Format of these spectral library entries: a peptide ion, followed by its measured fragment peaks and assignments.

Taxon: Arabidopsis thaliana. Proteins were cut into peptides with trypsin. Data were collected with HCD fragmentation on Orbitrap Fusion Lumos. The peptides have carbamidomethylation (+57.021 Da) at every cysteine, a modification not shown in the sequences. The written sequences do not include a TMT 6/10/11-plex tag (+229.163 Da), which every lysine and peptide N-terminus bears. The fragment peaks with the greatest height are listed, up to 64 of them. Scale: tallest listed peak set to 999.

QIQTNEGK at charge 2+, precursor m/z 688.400
136.076; 121
158.093; 64
173.150; 54
175.119; 149
175.156; 92
178.308; 346
178.318; 59
188.160; 89
230.171; 999 [whole tag]
247.197; 59
248.181; 101
301.209; 57
303.223; 36
330.235; 193 [a1]
331.219; 85
357.069; 35
358.230; 556 [b1]
361.027; 101
376.277; 287 [y1]
390.202; 41
402.255; 41
433.298; 287 [y2]
443.318; 73 [a2]
471.314; 235 [b2]
473.293; 68
475.345; 99
544.329; 41 [y3-H2O]
562.341; 100 [y3]
571.380; 41 [a3]
588.278; 68
599.373; 190 [b3]
612.404; 88
636.357; 118
655.866; 50
665.261; 236
666.889; 37
675.425; 66
676.384; 114 [y4]
678.853; 280
679.888; 220 [parent-NH3^2+]
700.421; 109 [b4]
711.473; 104
764.329; 112
777.433; 202 [y5]
800.430; 55
814.463; 109 [b5]
887.477; 53 [y6-H2O]
888.467; 118 [y6-NH3]
901.388; 160
905.491; 191 [y6]
915.511; 47 [a6]
943.504; 117 [b6]
973.453; 36
973.558; 40
1001.535; 39
1018.575; 348 [y7]
1026.490; 55
1146.626; 78
1198.573; 107
1199.571; 149
1201.652; 35
1202.580; 84
1217.666; 197
1218.668; 433
Certainty: confident

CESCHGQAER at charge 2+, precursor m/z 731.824
110.071; 50 [immonium H]
148.620; 60
148.629; 79
148.637; 136
148.646; 310
148.656; 153
148.664; 106
148.672; 56
158.092; 51 [y1-NH3]
175.119; 436 [y1]
176.160; 78
178.305; 160
178.315; 258
188.160; 77
230.170; 664 [whole tag]
248.181; 54
272.192; 82
303.178; 53
362.206; 97 [a1]
376.276; 91
390.201; 83 [b1]
429.303; 168
480.698; 137 [b6^2+]
489.211; 132
491.251; 65 [a2]
519.244; 70 [b2]
530.731; 73
544.727; 155 [b7^2+]
556.321; 56
557.363; 73
558.361; 121
560.278; 77 [y5]
573.348; 55
575.374; 187
580.245; 93 [b8^2+]
587.279; 63
617.297; 68
617.385; 131
617.799; 94
671.442; 227
682.690; 53
686.822; 56
689.447; 60
697.425; 72
714.356; 105
714.448; 999
722.818; 91 [parent-H2O^2+]
723.314; 189 [parent-NH3^2+]
738.314; 105 [a4]
766.307; 156 [b4]
857.369; 86 [y7]
875.372; 108 [a5]
903.368; 117 [b5]
944.400; 139 [y8]
944.979; 51
1073.445; 117 [y9]
1088.445; 50 [b7]
1173.551; 94
1216.564; 92
1233.590; 116
1288.505; 113
1304.513; 194
1305.516; 444
1308.518; 214
Certainty: confident

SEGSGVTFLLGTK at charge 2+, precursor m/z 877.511
120.081; 58 [immonium F]
136.075; 110
176.160; 62
178.304; 60
178.313; 519
214.107; 64
227.102; 93
230.170; 999 [whole tag]
265.118; 69
289.208; 71 [a1]
297.145; 226
315.156; 135
317.202; 210 [b1]
376.276; 476 [y1]
418.251; 102 [a2]
428.182; 54
446.245; 361 [b2]
460.208; 169
477.324; 355 [y2]
503.268; 122 [b3]
533.342; 59
534.346; 851 [y3]
562.304; 93 [a4]
590.300; 157 [b4]
606.369; 66
647.321; 366 [b5]
647.430; 530 [y4]
709.407; 105
718.395; 250 [a6]
746.389; 480 [b6]
760.514; 369 [y5]
769.432; 100
803.411; 84
829.427; 96 [b7-H2O]
847.438; 474 [b7]
855.497; 249
856.477; 69
868.504; 521 [parent-H2O^2+]
907.582; 348 [y6]
966.513; 166 [a8]
976.494; 187 [b8-H2O]
994.506; 586 [b8]
995.521; 517
1008.630; 399 [y7]
1079.594; 141 [a9]
1096.571; 136
1107.590; 793 [b9]
1107.697; 51 [y8]
1113.579; 74
1164.721; 193 [y9]
1220.672; 469 [b10]
1251.750; 66 [y10]
1259.633; 100
1277.696; 190 [b11]
1308.772; 325 [y11]
1378.745; 128 [b12]
1396.747; 54
1437.819; 96 [y12]
1524.847; 249
1578.869; 66
1579.868; 109
1581.879; 87
1595.882; 252
1596.884; 694
Certainty: confident

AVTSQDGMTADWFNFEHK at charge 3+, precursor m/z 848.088
110.071; 116 [immonium H]
120.081; 162 [immonium F]
159.092; 787 [immonium W]
173.092; 53 [int TA]
178.314; 121
230.170; 527 [whole tag]
234.124; 59 [int FN-CO]
257.171; 279 [y2^2+]
262.119; 117 [int FN]
273.213; 54 [a1]
274.119; 75 [int DW-CO]
288.119; 167 [int TAD]
301.208; 215 [b1]
302.114; 73 [int DW]
306.161; 53
312.688; 77 [y3-H2O^2+]
372.282; 66 [a2]
376.277; 758 [y1]
395.227; 65 [y4^2+]
400.276; 323 [b2]
416.225; 88
435.730; 52
444.736; 209
452.249; 109 [y5^2+]
499.345; 91
501.324; 338 [b3]
513.336; 999 [y2]
525.783; 125 [y6^2+]
551.775; 125
560.780; 161
570.346; 62 [b4-H2O]
587.294; 61
588.357; 238 [b4]
610.310; 62 [y7-NH3^2+]
618.823; 102 [y7^2+]
624.368; 141 [y3-H2O]
642.378; 464 [y3]
644.807; 67
685.424; 118
688.419; 66 [a5]
698.405; 53 [b5-H2O]
716.415; 268 [b5]
746.852; 81
789.447; 418 [y4]
831.442; 631 [b6]
842.414; 63 [parent-NH3^3+]
871.437; 64 [b7-NH3]
886.463; 106 [y5-NH3]
888.463; 962 [b7]
903.489; 593 [y5]
914.458; 55
991.509; 147 [a8]
1019.503; 454 [b8]
1033.535; 59 [y6-NH3]
1050.558; 405 [y6]
1061.524; 55
1102.541; 82 [b9-H2O]
1120.551; 174 [b9]
1191.589; 119 [b10]
1236.635; 145 [y7]
1306.614; 812 [b11]
1351.662; 122 [y8]
1422.700; 85 [y9]
1492.690; 54 [b12]
Certainty: confident

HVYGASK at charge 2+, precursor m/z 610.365
110.071; 30 [immonium H]
149.045; 57
155.126; 23
158.130; 24
167.056; 49
173.150; 79
175.119; 24
175.156; 61
178.309; 211
186.153; 38
188.160; 55
221.085; 89
230.170; 999 [whole tag]
237.134; 24
239.095; 251
248.181; 32
268.979; 36
281.052; 24
285.010; 267
299.062; 218
301.207; 28
339.235; 214 [a1]
344.977; 58
355.071; 784
366.226; 29
367.230; 741 [b1]
373.081; 28
376.276; 184 [y1]
378.216; 23
400.986; 49
415.038; 81
418.996; 90
438.303; 88 [a2]
463.309; 172 [y2]
466.298; 393 [b2]
500.729; 35
530.241; 30
534.345; 94 [y3]
541.149; 38
557.841; 27
558.340; 27
579.852; 39
588.359; 23
591.367; 345 [y4]
597.309; 24
600.309; 28
601.363; 91 [parent-H2O^2+]
629.362; 136 [b3]
686.383; 84 [b4]
729.427; 22 [a5]
736.422; 25 [y5-H2O]
753.426; 24
754.431; 740 [y5]
757.420; 89 [b5]
835.488; 28 [y6-H2O]
844.451; 31 [b6]
853.499; 541 [y6]
862.465; 65
990.557; 203
1044.575; 29
1045.578; 31
1061.595; 214
1062.596; 502
1065.604; 254
Certainty: confident

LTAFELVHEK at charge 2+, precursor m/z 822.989
110.071; 70 [immonium H]
120.081; 40 [immonium F]
175.156; 44
176.160; 73
178.308; 326
178.318; 43
188.160; 58
230.170; 999 [whole tag]
248.181; 82
315.260; 260 [a1]
343.255; 465 [b1]
376.277; 542 [y1]
400.278; 47
432.231; 49
444.303; 172 [b2]
472.298; 231
487.345; 50 [a3]
505.319; 319 [y2]
515.340; 186 [b3]
562.359; 46
572.362; 89
600.357; 310
619.379; 64
642.378; 513 [y3]
662.409; 148 [b4]
685.446; 69
713.442; 160
741.447; 228 [y4]
744.424; 65
744.930; 76
763.456; 47 [a5]
790.924; 57
791.451; 434 [b5]
800.978; 55
803.463; 587
813.982; 160 [parent-H2O^2+]
814.481; 187 [parent-NH3^2+]
842.484; 479
854.532; 131 [y5]
876.542; 61 [a6]
904.536; 376 [b6]
914.498; 59
932.505; 188
975.607; 55 [a7]
983.573; 102 [y6]
1003.604; 380 [b7]
1045.588; 92
1083.597; 56
1112.670; 50 [a8]
1130.638; 129 [y7]
1140.659; 96 [b8]
1156.622; 66
1173.648; 60
1174.652; 66
1201.682; 146 [y8]
1215.636; 65
1269.693; 126
1302.715; 230
1303.717; 235
1415.795; 86
1416.793; 100
1470.819; 108
1486.830; 190
1487.831; 609
Certainty: confident